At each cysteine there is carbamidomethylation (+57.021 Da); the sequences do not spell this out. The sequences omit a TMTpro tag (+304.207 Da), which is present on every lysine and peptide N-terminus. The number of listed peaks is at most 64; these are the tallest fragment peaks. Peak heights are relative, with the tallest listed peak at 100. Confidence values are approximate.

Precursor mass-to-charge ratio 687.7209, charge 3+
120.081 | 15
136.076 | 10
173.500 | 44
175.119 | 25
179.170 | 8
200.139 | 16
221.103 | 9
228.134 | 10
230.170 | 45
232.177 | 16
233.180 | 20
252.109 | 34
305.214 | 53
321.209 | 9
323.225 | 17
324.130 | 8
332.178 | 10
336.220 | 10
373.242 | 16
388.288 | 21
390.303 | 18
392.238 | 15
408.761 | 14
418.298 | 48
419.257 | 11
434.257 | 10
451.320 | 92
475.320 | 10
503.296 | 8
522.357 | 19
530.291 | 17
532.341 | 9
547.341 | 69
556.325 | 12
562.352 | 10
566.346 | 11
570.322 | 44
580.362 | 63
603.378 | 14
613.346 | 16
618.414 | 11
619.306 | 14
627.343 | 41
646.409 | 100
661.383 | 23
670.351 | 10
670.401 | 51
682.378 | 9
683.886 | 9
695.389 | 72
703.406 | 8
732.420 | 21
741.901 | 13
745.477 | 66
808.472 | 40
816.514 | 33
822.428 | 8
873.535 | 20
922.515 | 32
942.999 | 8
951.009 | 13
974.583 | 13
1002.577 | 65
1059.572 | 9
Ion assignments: 646.409 = b3 | 451.320 = y1 | 695.389 = y3 | 547.341 = b2 | 745.477 = b4 | 1002.577 = b7 | 580.362 = y2 | 305.214 = tag ion | 418.298 = b1 | 570.322 = b8²⁺ | 627.343 = b9²⁺ | 808.472 = y4 | 252.109 = HN internal | 816.514 = b5 | 922.515 = y5 | 873.535 = b6 | 390.303 = a1 | 530.291 = y6²⁺ | 200.139 = NI-CO internal | 974.583 = a7 | 618.414 = a3 | 562.352 = y2-H2O | 228.134 = NI internal | 1059.572 = y6 | 683.886 = b10²⁺ | 324.130 = GEH internal | 822.428 = y12²⁺
First choice: IEVVAGEHNIDEK (prob. 99%)
PTMs: only the fixed ones
Formula: C78[13C]14H151N19[15N]4O29
Calculated monoisotopic mass: 2060.1399 Da
Mass error: +0.5 ppm
Explained intensity: 63%
Bonds covered: 12 of 12
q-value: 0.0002
Protein match: Coagulation factor IX (F9, P16296)
Species: Rattus norvegicus
Stretches of unproven order: none

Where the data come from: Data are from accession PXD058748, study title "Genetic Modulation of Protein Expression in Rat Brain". This one is from Rattus norvegicus. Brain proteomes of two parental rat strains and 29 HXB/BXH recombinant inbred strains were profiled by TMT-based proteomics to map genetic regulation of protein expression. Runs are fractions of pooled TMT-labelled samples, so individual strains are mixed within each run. Recorded for this sample: material: whole brain. Protein digestion was performed with trypsin. Fragment spectra were generated by HCD and measured on Orbitrap Fusion.